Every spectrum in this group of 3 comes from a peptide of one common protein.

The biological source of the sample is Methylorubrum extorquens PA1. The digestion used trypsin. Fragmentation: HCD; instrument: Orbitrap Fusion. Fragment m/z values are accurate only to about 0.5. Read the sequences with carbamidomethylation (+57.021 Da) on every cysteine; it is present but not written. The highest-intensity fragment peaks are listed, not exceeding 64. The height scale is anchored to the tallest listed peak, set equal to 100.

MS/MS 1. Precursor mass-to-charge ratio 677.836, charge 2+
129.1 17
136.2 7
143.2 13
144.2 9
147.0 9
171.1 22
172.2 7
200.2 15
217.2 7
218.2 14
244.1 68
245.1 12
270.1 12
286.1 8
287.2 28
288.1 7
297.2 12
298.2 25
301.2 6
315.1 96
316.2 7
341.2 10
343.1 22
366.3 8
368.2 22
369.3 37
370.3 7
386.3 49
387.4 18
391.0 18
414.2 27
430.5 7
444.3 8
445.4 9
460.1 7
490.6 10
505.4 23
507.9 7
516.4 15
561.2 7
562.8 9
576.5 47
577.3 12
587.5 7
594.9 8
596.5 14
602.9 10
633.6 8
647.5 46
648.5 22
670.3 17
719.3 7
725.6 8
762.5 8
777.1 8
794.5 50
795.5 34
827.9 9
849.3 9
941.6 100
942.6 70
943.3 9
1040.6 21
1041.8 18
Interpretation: AGDAVFFAAGTEAK (confidence 99%)
Fragment annotation: 941.6 = y9, 315.1 = b4, 942.6 = y9 13C, 244.1 = b3, 794.5 = y8, 386.3 = a5, 576.5 = y6, 647.5 = y7, 287.2 = a4, 414.2 = b5, 505.4 = y5, 648.5 = y7 13C, 1040.6 = y10, 129.1 = b2, 200.2 = y2-18, 218.2 = y2, 297.2 = b4-18, 577.3 = y6 13C, 147.0 = y1, 633.6 = y13-18(2+), 430.5 = y4-18, 561.2 = b6

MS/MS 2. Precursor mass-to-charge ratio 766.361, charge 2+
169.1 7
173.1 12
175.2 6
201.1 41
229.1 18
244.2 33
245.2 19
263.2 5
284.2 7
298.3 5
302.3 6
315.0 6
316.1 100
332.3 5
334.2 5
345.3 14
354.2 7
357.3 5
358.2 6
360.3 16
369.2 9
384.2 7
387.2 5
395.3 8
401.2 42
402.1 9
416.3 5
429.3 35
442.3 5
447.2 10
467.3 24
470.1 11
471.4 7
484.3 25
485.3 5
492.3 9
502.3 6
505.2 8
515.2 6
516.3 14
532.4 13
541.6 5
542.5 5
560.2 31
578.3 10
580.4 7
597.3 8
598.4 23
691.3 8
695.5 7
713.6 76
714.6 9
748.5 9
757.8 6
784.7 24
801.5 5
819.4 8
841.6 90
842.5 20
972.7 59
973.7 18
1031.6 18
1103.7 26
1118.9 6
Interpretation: AEDLMMGAPAEATPK (confidence 99%)
Fragment annotation: 316.1 = b3, 841.6 = y9, 713.6 = y7, 972.7 = y10, 201.1 = b2, 429.3 = b4, 244.2 = y2, 560.2 = b5, 1103.7 = y11, 784.7 = y8, 598.4 = y6-18, 842.5 = y9 13C, 973.7 = y10 13C, 345.3 = y3, 532.4 = a5, 173.1 = a2, 748.5 = b7, 714.6 = y7 13C, 691.3 = b6, 819.4 = b8, 695.5 = y7-18, 416.3 = y4, 357.3 = y7(2+), 298.3 = b3-18, 801.5 = b8-18

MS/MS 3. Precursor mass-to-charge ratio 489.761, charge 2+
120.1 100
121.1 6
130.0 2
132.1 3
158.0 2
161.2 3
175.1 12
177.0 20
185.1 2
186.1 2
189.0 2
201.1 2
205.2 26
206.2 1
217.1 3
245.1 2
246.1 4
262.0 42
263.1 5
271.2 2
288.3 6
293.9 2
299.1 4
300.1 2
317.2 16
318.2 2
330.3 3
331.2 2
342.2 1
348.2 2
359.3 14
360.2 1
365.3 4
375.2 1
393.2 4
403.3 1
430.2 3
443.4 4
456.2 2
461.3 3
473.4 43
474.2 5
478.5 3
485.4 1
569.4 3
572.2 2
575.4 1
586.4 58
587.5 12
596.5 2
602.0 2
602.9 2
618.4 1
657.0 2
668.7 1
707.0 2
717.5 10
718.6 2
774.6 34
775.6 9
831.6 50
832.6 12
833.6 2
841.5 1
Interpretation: FGGMLNALR (confidence 99%)
Fragment annotation: 586.4 = y5, 831.6 = y8, 473.4 = y4, 262.0 = b3, 774.6 = y7, 205.2 = b2, 177.0 = a2, 359.3 = y3, 832.6 = y8 13C, 175.1 = y1, 587.5 = y5 13C, 717.5 = y6, 775.6 = y7 13C, 288.3 = y2, 474.2 = y4 13C, 365.3 = a4, 393.2 = b4, 569.4 = y5-17, 718.6 = y6 13C, 360.2 = y3 13C

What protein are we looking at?
Aspartate--tRNA(Asp/Asn) ligase (aspS, B7KN33).

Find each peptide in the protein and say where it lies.
AGDAVFFAAGTEAK (395-408), FGGMLNALR (528-536), AEDLMMGAPAEATPK (574-588).

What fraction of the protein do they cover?
Coverage 6% (38/604 residues).